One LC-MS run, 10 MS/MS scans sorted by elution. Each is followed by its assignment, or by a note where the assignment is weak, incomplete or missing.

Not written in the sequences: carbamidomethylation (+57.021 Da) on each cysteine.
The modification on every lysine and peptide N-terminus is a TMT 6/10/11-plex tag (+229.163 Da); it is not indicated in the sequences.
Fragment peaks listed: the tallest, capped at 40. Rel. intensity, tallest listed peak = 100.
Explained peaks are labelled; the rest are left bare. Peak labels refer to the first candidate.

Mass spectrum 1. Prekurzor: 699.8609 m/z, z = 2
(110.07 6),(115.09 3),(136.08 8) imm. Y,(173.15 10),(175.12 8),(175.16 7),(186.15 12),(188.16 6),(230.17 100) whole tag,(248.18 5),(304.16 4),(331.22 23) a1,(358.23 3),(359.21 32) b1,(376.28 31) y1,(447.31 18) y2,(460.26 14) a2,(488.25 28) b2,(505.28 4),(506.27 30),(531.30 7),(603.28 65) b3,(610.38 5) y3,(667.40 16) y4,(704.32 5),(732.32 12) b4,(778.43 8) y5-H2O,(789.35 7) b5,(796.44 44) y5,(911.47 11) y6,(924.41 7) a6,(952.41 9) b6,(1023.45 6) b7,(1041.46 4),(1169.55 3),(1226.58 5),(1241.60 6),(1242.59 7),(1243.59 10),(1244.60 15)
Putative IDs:
#1 EEN[Deamidated]EGYAK, probability 0.99

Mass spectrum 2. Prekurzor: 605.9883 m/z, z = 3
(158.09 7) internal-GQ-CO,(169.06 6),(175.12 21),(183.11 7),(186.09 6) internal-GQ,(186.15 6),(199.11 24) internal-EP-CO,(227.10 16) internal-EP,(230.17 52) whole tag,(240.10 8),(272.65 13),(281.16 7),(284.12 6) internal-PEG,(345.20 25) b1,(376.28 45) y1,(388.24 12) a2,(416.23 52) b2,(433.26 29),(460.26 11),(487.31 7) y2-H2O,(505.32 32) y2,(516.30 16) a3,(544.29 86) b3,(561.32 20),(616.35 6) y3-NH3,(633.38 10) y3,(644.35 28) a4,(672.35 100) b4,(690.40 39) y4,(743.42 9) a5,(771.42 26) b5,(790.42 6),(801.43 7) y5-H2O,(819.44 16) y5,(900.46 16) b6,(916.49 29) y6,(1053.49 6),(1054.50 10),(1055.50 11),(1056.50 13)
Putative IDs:
#1 DAQQVEPEGQEK, probability 0.99

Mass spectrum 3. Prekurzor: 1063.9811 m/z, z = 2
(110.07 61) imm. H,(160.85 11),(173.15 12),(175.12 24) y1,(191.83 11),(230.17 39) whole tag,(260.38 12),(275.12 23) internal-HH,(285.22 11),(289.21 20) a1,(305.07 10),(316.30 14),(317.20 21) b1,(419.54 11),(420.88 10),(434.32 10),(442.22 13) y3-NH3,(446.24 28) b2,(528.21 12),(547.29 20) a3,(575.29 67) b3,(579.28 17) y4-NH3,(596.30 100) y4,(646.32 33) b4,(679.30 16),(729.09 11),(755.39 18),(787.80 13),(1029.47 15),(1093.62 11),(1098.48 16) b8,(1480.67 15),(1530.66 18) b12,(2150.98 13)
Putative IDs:
#1 SEEAHAEDSVMDHHFR at M+1, probability 0.85

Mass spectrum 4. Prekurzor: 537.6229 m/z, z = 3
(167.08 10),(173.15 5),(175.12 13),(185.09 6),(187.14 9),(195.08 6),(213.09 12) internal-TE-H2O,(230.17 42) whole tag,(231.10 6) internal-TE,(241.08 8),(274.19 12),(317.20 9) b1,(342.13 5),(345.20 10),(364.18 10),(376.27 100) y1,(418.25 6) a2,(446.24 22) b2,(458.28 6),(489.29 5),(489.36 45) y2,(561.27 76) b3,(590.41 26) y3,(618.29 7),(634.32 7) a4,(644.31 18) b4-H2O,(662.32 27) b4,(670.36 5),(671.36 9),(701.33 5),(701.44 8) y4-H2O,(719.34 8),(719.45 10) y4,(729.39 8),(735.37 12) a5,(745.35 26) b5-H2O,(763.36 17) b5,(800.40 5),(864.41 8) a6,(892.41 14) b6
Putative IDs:
#1 SEDTTEETLK, probability 0.99

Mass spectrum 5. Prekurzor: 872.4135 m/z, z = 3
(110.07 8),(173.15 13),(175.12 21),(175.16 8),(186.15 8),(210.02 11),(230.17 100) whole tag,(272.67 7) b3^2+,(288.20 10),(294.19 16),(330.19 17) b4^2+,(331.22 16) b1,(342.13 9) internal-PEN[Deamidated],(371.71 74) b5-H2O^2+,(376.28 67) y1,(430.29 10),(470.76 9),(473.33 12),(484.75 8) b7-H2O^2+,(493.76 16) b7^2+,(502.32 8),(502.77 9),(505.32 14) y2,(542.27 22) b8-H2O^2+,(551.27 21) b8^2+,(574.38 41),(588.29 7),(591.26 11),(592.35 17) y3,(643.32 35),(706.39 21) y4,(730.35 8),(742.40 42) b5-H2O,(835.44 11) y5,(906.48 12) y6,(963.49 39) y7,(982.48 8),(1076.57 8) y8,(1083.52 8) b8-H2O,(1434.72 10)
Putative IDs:
#1 TGRDTPEN[Deamidated]GET[Phospho]AIGAENSEK, probability 0.80
#2 TGRDT[Phospho]PENGETAIGAENSEK at M+1, probability 0.05

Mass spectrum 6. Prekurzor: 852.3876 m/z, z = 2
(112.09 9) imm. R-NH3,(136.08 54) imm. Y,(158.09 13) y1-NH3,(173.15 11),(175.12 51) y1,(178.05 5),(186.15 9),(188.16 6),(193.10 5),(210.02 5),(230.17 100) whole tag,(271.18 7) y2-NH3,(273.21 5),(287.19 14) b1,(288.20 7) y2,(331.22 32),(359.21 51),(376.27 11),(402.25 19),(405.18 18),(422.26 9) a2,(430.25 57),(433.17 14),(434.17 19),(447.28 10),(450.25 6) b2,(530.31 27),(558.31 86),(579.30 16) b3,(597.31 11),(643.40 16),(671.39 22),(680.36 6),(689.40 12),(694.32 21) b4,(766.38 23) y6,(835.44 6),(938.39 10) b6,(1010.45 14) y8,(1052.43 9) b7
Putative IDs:
#1 GYEN[Deamidated]EDNYSNIR, probability 0.99

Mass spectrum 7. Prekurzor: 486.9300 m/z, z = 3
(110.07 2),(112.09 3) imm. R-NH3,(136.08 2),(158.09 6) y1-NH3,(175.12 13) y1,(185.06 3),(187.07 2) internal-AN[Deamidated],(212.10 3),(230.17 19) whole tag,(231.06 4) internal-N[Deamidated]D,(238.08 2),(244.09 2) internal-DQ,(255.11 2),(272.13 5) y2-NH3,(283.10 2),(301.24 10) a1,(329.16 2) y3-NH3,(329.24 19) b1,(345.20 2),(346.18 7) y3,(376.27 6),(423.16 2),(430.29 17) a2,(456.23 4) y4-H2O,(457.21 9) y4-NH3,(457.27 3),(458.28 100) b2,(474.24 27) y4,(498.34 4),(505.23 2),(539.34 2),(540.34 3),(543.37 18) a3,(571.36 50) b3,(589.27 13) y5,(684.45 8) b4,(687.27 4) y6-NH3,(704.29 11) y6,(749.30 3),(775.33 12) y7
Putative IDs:
#1 VEIIAN[Deamidated]DQGNR, probability 0.75
#2 VEILAN[Deamidated]DQGNR, probability 0.25
The I/L forms fit the peaks equally well.

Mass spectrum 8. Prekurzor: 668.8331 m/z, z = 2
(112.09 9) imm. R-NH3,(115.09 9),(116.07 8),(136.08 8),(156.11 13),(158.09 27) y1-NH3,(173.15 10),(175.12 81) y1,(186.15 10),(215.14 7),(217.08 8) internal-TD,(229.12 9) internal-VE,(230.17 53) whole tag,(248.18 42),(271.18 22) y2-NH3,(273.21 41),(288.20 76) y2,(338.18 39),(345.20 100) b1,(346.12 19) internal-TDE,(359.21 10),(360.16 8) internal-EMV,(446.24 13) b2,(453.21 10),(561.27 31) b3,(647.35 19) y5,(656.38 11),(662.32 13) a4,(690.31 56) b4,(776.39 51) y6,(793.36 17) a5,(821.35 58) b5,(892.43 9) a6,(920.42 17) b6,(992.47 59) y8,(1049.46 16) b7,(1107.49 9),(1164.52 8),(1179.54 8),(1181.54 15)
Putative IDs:
#1 N[Deamidated]TDEMVELR, probability 0.99

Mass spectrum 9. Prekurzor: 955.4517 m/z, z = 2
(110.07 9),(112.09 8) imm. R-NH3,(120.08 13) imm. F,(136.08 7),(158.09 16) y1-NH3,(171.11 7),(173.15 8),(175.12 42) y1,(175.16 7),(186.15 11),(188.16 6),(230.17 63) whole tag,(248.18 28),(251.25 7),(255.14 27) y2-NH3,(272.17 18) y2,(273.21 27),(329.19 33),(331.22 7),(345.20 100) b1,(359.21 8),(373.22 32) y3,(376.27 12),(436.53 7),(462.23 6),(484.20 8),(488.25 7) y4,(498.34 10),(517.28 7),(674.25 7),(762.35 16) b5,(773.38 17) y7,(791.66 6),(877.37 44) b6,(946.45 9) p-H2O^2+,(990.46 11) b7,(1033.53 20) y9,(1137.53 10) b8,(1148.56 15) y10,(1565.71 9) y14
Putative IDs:
#1 N[Deamidated]SSQDDLFPTSDTPR, probability 0.99

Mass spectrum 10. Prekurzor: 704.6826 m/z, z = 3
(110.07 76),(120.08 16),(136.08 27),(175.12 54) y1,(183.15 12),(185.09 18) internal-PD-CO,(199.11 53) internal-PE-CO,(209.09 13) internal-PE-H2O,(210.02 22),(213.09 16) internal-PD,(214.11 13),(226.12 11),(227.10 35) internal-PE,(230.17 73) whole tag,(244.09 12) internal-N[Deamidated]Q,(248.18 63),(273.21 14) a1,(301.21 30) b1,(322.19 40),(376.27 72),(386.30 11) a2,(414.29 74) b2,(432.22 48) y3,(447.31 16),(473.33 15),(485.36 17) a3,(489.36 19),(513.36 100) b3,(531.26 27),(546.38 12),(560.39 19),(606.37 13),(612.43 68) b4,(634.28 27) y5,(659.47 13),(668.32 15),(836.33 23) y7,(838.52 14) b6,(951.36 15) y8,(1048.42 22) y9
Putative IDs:
#1 ALVVPEPEPDSDSN[Deamidated]QER, probability 0.98

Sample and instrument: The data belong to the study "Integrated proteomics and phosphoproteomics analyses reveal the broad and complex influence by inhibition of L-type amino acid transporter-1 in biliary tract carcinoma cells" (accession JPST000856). Sample organism: Homo sapiens. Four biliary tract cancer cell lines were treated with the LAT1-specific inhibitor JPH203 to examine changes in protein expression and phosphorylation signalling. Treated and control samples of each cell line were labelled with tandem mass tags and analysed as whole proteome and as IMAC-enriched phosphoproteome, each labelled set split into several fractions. Cells treated with JPH203 for 1 day; proteins digested, TMT-labelled, phosphopeptides enriched by immobilized metal affinity chromatography (IMAC) or whole proteome analysed; fractionated; LC-MS/MS on Q Exactive with MS2-based TMT quantitation. Experimental condition: strain: KKU-055; material: biliary tract cancer cells; extract: whole proteome. Proteolytic enzyme: trypsin. Measured on Q Exactive.